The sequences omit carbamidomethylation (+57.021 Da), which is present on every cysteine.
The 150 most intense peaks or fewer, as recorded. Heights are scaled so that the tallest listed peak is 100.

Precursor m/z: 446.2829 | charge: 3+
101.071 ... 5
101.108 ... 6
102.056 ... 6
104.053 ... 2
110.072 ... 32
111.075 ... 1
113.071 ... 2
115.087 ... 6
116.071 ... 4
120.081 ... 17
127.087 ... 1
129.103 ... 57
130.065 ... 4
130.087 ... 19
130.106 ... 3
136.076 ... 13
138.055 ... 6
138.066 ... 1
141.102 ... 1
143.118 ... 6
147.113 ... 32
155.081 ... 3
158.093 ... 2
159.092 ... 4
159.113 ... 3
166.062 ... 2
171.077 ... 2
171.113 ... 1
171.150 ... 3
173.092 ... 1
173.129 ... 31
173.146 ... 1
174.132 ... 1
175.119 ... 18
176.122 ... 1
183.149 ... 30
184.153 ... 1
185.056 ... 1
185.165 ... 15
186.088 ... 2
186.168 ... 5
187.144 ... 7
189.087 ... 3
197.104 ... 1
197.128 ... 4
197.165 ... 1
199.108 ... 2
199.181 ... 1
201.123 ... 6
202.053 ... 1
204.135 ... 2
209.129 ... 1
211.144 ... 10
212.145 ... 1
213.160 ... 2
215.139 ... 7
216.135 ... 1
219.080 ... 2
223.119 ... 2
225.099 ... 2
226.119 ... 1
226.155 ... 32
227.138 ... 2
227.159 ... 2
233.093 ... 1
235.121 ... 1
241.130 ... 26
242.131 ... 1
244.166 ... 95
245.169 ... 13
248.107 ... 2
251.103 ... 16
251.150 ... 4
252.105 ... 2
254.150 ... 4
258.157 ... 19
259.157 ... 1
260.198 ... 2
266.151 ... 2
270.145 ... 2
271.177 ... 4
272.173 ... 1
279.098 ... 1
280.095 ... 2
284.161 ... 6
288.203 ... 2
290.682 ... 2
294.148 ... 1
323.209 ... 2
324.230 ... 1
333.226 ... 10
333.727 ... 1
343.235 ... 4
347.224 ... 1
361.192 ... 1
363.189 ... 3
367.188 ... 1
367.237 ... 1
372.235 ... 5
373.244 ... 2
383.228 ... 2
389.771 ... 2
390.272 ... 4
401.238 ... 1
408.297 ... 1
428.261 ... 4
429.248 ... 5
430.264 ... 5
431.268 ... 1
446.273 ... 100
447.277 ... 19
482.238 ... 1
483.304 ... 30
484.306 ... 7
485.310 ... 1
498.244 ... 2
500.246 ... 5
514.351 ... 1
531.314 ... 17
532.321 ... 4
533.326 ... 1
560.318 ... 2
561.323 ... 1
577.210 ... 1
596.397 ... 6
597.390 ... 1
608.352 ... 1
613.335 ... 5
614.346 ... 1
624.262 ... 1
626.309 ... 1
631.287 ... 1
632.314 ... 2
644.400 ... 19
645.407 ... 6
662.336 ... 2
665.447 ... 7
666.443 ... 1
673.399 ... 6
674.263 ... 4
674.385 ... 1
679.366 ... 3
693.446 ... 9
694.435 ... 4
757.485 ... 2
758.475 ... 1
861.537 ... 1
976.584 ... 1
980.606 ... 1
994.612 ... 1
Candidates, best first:
- TRPKPIITSVPK [confident]
PTMs: none
Molecular formula: C61H109N17O16
Calculated mass: 1335.8238 Da
Intensity explained: 44%
Bonds covered: 9 of 11
Protein's organism: Homo sapiens
Neutral mass: 1335.827 Da
Order taken from the database: T1-R2, P3-K4
Interpreted peaks: immonium K at 101.108; y(1)-18 at 129.103; y(1)-17 at 130.087; y(1)-18 13C at 130.106; y(1) at 147.113; y(2)-18 at 226.155; y(2)-17 at 227.138; y(2)-18 13C at 227.159; b(2)-17 at 241.130; b(2)-17 13C at 242.131; y(2) at 244.166; y(2) 13C at 245.169; b(2) at 258.157; b(2) 13C at 259.157; internal SVP-18 at 266.151; internal SVP at 284.161; b(5)^2 at 290.682; internal PKP at 323.209; internal PII at 324.230; y(3) at 343.235; b(6)^2 at 347.224; internal ITSV at 401.238; y(4) at 430.264; y(4) 13C at 431.268; b(4) at 483.304; b(4) 13C at 484.306; b(4) 13C2 at 485.310; y(5) at 531.314; y(5) 13C at 532.321; y(5) 13C2 at 533.326; y(6) at 644.400; y(6) 13C at 645.407; a(6) at 665.447; b(6) at 693.446; y(7) at 757.485; b(9) at 994.612

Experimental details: The sample was prepared from Homo sapiens. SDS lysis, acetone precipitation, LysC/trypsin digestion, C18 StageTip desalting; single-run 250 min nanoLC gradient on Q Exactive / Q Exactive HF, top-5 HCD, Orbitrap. Sample conditions: material: cell line; strain: OVCAR5. The protease here was trypsin. For these spectra the fragmentation method was HCD.